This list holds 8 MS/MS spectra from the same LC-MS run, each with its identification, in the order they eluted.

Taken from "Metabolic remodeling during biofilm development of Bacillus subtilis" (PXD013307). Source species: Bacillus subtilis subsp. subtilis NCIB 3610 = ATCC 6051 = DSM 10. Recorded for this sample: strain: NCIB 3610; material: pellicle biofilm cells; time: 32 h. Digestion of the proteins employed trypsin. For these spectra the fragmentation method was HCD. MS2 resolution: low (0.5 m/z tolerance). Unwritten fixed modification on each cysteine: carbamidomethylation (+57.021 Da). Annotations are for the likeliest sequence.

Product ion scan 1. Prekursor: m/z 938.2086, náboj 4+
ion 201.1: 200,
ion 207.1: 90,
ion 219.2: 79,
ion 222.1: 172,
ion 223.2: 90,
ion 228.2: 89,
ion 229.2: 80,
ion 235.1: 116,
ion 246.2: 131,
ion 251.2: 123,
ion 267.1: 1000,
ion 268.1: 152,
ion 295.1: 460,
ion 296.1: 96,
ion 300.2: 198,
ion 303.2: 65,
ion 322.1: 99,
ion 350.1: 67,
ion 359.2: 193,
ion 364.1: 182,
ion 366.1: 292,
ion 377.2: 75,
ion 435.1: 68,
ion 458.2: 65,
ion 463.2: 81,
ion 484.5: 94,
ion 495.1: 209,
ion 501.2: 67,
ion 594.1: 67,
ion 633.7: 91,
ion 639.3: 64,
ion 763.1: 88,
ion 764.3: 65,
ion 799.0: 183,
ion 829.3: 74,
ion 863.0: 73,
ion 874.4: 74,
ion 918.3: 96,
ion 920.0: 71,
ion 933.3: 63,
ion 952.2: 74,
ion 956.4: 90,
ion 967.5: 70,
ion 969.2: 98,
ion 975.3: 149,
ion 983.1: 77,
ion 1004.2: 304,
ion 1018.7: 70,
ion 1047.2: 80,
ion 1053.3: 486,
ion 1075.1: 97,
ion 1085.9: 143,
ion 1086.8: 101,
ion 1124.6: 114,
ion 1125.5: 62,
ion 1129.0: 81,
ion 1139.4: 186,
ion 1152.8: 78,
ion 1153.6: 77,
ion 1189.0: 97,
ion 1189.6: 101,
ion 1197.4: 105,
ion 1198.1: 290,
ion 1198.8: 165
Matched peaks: 246.2 -> y2, 359.2 -> y3, 458.2 -> y4, 829.3 -> y7, 952.2 -> y16^2+, 1198.1 -> y20^2+, 799.0 -> y20^3+, 918.3 -> y23^3+, 1004.2 -> y26^3+, 1085.9 -> y28^3+, 1129.0 -> y29^3+, 295.1 -> b2, 366.1 -> b3, 495.1 -> b4, 594.1 -> b5, 228.2 -> y2-18, 267.1 -> a2, 1053.3 -> y27^3+ or b18-18^2+
Peptide candidates:
1) MYAEVFSGLNEDPKEHFQTIFGENHEELVLVK: probable
Mods: none; Elemental formula: C170H253N41O53S; Share of listed intensity explained: 48%; Bonds covered: 12 of 31; From protein: GTP cyclohydrolase 1 (folE, P19465)

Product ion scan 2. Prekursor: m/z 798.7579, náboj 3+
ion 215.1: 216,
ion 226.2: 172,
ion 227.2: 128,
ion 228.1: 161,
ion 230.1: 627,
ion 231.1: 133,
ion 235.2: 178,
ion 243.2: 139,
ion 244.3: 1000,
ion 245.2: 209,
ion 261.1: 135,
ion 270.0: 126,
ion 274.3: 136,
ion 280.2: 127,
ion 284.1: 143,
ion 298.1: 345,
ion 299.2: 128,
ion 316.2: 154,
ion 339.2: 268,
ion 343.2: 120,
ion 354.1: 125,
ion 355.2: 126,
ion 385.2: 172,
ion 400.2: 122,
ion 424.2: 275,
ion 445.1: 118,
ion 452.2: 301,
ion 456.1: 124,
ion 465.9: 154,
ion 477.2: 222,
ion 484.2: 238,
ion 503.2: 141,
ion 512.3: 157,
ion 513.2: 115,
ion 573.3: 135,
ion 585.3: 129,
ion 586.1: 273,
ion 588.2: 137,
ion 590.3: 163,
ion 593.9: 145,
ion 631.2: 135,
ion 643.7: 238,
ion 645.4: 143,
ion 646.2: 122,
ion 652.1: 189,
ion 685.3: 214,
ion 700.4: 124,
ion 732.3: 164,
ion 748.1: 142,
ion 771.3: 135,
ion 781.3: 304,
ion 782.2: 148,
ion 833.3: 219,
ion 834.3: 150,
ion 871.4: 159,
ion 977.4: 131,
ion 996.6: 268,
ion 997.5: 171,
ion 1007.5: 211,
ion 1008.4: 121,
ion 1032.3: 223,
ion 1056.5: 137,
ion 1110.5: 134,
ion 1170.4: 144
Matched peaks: 244.3 -> y2, 343.2 -> y3, 400.2 -> y4, 588.2 -> y6, 645.4 -> y7, 732.3 -> y8, 833.3 -> y9, 996.6 -> y10, 230.1 -> b2, 593.9 -> b11^2+, 781.3 -> b14^2+, 226.2 -> y2-18, 834.3 -> y9 iso1, 997.5 -> y10 iso1
Peptide candidates:
1) TQPLSPLNTAYVIYTSGSTGVPK: probable
Mods: none; Elemental formula: C108H172N26O35; Share of listed intensity explained: 31%; Bonds covered: 10 of 22; From protein: Dimodular nonribosomal peptide synthase (dhbF, P45745)

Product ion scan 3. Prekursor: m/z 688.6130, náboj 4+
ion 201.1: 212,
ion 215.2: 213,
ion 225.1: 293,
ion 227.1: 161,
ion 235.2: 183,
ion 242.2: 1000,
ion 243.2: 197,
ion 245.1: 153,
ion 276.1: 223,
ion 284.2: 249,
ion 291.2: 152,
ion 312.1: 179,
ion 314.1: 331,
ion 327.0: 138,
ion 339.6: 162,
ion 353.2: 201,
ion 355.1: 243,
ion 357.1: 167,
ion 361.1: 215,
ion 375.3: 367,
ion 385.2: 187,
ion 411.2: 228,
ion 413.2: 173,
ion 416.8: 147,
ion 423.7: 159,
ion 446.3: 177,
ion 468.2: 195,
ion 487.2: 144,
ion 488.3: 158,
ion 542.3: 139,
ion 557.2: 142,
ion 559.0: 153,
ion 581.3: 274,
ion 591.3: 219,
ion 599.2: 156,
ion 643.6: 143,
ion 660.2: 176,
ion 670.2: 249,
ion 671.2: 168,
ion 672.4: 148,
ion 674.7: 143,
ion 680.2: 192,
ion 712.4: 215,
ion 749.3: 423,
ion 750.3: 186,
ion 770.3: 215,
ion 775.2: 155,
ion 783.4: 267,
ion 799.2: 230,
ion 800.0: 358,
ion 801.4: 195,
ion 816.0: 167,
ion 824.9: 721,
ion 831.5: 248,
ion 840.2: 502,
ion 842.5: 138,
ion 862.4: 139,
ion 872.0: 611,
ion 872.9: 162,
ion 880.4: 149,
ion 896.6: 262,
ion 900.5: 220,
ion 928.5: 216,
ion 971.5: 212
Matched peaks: 312.1 -> y2, 411.2 -> y3, 872.0 -> y15^2+, 928.5 -> y16^2+, 599.2 -> b5, 783.4 -> b7, 896.6 -> b8, 225.1 -> b2-18, 353.2 -> b3-18, 468.2 -> b4-18, 581.3 -> b5-18, 215.2 -> a2, 712.4 -> b6 or y12^2+
Peptide candidates:
1) ELQDIIAILGM[Oxidation]DELGEEDKLVVHR: probable
Mods: oxidation on M11; Elemental formula: C119H199N31O41S; Share of listed intensity explained: 22%; Bonds covered: 6 of 23; From protein: ATP synthase subunit beta (atpD, P37809)

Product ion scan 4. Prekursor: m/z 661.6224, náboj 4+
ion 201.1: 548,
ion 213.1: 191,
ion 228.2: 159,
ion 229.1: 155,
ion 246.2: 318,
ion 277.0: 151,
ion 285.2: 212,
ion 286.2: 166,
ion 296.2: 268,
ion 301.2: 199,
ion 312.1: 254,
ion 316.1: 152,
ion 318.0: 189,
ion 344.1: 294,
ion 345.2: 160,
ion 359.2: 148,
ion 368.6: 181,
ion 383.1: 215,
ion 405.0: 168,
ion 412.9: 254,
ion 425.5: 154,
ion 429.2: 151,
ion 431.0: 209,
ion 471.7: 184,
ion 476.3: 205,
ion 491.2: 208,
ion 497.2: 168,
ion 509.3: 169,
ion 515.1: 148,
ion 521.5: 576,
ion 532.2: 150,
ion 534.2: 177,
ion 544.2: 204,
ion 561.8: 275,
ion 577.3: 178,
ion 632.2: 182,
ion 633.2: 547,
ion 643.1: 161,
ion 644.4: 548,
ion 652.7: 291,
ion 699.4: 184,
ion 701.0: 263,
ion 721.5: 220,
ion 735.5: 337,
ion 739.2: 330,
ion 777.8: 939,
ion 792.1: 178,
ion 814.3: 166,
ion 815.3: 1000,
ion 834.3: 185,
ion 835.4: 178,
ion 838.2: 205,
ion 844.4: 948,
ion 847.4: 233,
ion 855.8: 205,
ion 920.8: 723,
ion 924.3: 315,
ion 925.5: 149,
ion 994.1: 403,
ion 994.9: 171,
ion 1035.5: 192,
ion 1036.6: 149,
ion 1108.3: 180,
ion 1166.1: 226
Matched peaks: 246.2 -> y2, 359.2 -> y3, 699.4 -> y6, 521.5 -> y9^2+, 735.5 -> y13^2+, 792.1 -> y14^2+, 920.8 -> y16^2+, 994.1 -> y17^2+, 701.0 -> y18^3+, 1108.3 -> y19^2+, 739.2 -> y19^3+, 1166.1 -> y20^2+, 777.8 -> y20^3+, 815.3 -> y21^3+, 844.4 -> y22^3+, 201.1 -> b2, 429.2 -> b4, 544.2 -> b5, 228.2 -> y2-18, 296.2 -> b3-18
Peptide candidates:
1) LSLDDLFEQIKQGDVKDINLIVK: confident
Mods: none; Elemental formula: C119H199N29O38; Share of listed intensity explained: 47%; Bonds covered: 13 of 22; From protein: Translation initiation factor IF-2 (infB, P17889)

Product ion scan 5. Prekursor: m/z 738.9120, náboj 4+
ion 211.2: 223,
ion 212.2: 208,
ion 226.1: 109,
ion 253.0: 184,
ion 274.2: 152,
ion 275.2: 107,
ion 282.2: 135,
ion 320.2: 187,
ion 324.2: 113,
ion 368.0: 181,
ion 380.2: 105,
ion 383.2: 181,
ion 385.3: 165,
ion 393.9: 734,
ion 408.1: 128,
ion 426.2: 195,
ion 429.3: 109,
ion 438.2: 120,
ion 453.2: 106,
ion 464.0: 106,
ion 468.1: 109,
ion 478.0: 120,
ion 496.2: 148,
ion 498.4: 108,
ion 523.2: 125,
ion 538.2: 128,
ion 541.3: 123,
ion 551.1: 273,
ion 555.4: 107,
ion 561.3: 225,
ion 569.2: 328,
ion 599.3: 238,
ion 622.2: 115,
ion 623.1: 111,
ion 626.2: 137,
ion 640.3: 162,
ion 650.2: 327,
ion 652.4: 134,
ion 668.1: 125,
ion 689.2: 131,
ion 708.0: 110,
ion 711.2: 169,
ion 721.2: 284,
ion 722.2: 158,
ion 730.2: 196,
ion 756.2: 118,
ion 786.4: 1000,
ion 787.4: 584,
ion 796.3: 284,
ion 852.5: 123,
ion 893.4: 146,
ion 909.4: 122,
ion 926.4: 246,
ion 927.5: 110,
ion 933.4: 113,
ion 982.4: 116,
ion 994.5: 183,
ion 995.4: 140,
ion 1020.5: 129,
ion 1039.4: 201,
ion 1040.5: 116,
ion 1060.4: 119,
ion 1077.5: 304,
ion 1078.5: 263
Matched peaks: 274.2 -> y2, 561.3 -> y5, 689.2 -> y6, 786.4 -> y7, 393.9 -> y7^2+, 933.4 -> y8, 1020.5 -> y9, 1077.5 -> y10, 852.5 -> y16^2+, 426.2 -> b4, 926.4 -> b9, 1060.4 -> y10-17, 909.4 -> b9-17 or y17^2+, 787.4 -> y7 iso1, 927.5 -> b9 iso1, 1078.5 -> y10 iso1
Peptide candidates:
1) LALQNESLGLPLLPTTTIGSFPQSAEVR: probable
Mods: none; Elemental formula: C132H218N34O42; Share of listed intensity explained: 37%; Bonds covered: 10 of 27; From protein: 5-methyltetrahydropteroyltriglutamate--homocysteine methyltransferase (metE, P80877)

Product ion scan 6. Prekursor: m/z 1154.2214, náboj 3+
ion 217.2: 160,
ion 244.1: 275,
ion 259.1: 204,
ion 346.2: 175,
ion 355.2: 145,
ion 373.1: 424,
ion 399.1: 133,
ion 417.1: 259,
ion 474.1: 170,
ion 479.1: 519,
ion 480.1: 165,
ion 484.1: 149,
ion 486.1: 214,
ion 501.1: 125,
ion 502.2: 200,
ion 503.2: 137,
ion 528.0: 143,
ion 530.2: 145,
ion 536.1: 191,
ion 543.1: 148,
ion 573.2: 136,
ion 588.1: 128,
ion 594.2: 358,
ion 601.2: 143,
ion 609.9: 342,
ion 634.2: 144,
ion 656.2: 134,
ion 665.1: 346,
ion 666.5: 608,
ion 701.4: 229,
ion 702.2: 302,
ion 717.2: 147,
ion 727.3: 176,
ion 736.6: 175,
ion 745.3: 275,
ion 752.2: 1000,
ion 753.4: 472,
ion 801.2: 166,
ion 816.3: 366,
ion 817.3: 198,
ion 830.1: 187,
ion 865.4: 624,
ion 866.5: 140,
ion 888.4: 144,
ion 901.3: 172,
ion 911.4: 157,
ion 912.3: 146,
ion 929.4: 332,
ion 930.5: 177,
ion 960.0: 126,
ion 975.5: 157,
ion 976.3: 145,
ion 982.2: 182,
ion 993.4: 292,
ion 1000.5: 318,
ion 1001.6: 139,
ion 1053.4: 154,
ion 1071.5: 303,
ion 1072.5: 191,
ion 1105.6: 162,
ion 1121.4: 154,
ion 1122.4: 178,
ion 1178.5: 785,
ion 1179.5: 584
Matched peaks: 479.1 -> y5, 594.2 -> y6, 665.1 -> y7, 752.2 -> y8, 865.4 -> y9, 993.4 -> y10, 1121.4 -> y11, 1178.5 -> y12, 244.1 -> b3, 573.2 -> b6, 745.3 -> b8, 373.1 -> b8^2+, 816.3 -> b9, 929.4 -> b10, 1000.5 -> b11, 1071.5 -> b12, 609.9 -> b13^2+, 666.5 -> b14^2+, 656.2 -> b7-18, 727.3 -> b8-18, 911.4 -> b10-18, 1053.4 -> b12-18, 480.1 -> y5 iso1, 753.4 -> y8 iso1, 817.3 -> b9 iso1, 866.5 -> y9 iso1, 930.5 -> b10 iso1, 1001.6 -> b11 iso1, 1072.5 -> b12 iso1, 1179.5 -> y12 iso1
Peptide candidates:
1) VGSAEETAALAAFLASEEASYITGQQISADGGSMK: probable
Mods: none; Elemental formula: C147H234N38O56S; Share of listed intensity explained: 64%; Bonds covered: 17 of 34; From protein: NADPH-dependent reductase BacG (bacG, P39644)

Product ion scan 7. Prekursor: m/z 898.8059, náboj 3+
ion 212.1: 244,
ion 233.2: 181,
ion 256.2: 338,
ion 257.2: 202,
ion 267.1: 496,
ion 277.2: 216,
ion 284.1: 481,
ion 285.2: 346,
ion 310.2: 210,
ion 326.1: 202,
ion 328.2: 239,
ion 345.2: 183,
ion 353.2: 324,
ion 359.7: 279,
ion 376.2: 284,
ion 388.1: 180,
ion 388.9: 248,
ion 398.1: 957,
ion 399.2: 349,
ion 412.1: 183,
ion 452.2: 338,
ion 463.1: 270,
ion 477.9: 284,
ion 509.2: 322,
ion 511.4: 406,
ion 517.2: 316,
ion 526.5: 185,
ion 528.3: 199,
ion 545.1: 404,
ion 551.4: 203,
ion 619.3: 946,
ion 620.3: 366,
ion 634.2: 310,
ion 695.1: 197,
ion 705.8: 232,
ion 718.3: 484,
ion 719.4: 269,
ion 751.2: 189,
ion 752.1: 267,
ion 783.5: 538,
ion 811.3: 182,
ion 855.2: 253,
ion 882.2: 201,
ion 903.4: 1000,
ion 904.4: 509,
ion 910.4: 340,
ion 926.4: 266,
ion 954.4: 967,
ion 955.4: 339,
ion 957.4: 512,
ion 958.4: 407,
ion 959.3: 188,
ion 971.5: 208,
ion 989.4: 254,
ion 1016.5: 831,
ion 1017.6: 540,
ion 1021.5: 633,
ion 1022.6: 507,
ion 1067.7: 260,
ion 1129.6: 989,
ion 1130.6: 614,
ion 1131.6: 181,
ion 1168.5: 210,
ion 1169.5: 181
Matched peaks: 811.3 -> y6, 1021.5 -> y8, 511.4 -> y8^2+, 1168.5 -> y9, 783.5 -> y12^2+, 989.4 -> y16^2+, 267.1 -> b2, 619.3 -> b6, 310.2 -> b6^2+, 718.3 -> b7, 359.7 -> b7^2+, 388.1 -> b8^2+, 903.4 -> b9, 452.2 -> b9^2+, 1016.5 -> b10, 1129.6 -> b11, 620.3 -> b6 iso1, 719.4 -> b7 iso1, 904.4 -> b9 iso1, 1017.6 -> b10 iso1, 1022.6 -> y8 iso1, 1130.6 -> b11 iso1, 1169.5 -> y9 iso1
Peptide candidates:
1) HEPVGVVGQIIPWNFPLLM[Oxidation]AM[Oxidation]WK: confident
Mods: oxidation on M19 and oxidation on M21; Elemental formula: C128H192N30O30S2; Share of listed intensity explained: 47%; Bonds covered: 10 of 22; From protein: Putative aldehyde dehydrogenase DhaS (dhaS, O34660)

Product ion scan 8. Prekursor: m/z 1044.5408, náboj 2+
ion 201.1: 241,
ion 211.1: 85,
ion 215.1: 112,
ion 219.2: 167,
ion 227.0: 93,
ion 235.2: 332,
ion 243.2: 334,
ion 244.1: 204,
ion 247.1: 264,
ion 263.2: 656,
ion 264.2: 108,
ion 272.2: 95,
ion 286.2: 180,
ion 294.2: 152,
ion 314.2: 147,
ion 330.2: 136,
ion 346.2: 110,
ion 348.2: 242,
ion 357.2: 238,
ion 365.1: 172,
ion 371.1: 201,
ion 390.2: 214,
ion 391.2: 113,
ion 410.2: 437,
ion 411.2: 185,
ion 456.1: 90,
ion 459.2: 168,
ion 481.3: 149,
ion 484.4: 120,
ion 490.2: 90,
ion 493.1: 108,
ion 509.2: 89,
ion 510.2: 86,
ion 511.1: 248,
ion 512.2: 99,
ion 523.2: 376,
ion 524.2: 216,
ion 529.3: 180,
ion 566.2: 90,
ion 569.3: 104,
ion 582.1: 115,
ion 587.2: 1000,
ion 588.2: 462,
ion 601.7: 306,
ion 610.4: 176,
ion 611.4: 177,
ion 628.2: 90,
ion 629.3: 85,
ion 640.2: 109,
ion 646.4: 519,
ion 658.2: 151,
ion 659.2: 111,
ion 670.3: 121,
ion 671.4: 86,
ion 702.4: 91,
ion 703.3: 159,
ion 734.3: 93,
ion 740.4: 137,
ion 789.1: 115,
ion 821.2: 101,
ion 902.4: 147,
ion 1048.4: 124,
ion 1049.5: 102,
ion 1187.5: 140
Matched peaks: 294.2 -> y2, 490.2 -> y4, 587.2 -> y5, 734.3 -> y6, 263.2 -> b2, 410.2 -> b3, 509.2 -> b4, 610.4 -> b5, 569.3 -> y5-18, 235.2 -> a2, 481.3 -> a4, 588.2 -> y5 iso1
Peptide candidates:
1) YVFVTPLWNFSFPPVM[Oxidation]K: confident
Mods: oxidation on M16; Elemental formula: C105H146N20O23S; Share of listed intensity explained: 31%; Bonds covered: 8 of 16; From protein: FMN-dependent NADH:quinone oxidoreductase 2 (azoR2, O32224)